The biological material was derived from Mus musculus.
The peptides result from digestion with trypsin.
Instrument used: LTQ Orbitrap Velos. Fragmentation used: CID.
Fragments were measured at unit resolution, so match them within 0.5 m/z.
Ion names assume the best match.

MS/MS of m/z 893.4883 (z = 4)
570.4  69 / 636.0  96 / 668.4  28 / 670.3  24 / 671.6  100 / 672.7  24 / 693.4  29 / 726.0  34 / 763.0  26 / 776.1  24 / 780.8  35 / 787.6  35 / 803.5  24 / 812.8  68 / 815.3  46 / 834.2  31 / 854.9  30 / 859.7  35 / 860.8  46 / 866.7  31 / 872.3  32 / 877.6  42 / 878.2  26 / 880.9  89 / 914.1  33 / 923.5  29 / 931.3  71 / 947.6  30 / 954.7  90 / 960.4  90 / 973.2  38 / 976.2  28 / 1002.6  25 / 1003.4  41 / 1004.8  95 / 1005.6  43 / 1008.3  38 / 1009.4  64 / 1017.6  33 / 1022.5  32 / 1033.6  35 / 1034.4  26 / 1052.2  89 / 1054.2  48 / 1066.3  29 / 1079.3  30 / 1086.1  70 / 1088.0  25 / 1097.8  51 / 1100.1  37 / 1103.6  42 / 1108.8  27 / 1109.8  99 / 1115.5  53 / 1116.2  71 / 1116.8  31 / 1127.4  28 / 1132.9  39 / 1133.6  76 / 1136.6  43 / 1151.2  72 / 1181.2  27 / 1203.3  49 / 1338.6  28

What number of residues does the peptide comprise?
Residue count: 27.

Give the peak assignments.
b8++ 570.4
b9++ 636.0
b14+++ 670.3
b10++ 671.6
y6 693.4
b14++ 1004.8
y9 1008.3
b15++ 1097.8
y17++ 1115.5
y10 1136.6
y18++ 1151.2
y21++ 1338.6

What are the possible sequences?
[TMT6plex]-HLVESTNEMAPLK[TMT6plex]VWQLQDLSFQTAAR
Estimated probability: 99%